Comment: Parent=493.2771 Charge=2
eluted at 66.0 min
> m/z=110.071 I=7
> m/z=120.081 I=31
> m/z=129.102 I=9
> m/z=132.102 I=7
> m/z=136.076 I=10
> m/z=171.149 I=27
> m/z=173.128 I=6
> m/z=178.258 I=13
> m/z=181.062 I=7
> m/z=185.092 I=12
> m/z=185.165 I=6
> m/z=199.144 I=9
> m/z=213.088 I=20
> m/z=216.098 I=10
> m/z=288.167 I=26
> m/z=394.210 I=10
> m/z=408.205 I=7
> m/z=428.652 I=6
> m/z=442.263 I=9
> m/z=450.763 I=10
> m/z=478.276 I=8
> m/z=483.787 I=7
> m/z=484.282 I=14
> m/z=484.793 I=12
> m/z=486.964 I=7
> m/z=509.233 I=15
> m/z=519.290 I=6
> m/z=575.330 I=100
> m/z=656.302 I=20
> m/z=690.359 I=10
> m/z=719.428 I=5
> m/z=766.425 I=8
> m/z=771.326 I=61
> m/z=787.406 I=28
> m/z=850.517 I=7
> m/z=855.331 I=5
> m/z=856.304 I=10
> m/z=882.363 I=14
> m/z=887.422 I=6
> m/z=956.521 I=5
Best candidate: VVPDPFVGR, 0.99
PTMs: none | Elemental formula: C46H72N12O12 | Calculated monoisotopic mass: 984.5393 Da | Mass error: +0.4 ppm | Matched intensity: 48% | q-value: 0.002 | Residues whose order the peaks leave open: F6-R9
Ions assigned: 575.330 = y5 | 120.081 = F immonium | 787.406 = y7 | 171.149 = a2 | 288.167 = y5^2+ | 213.088 = int. PD | 185.092 = int. PD-28 | 690.359 = y6 | 394.210 = y7^2+ | 199.144 = b2 | 478.276 = y4

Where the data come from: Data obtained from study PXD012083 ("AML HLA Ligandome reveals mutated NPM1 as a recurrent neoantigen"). Taxon: Homo sapiens. Sample conditions: clinical group: acute myeloid leukemia; extract: HLA-bound peptides (immunoprecipitation). No digest: the peptides were measured without adding a protease. Precursor fragmentation: HCD.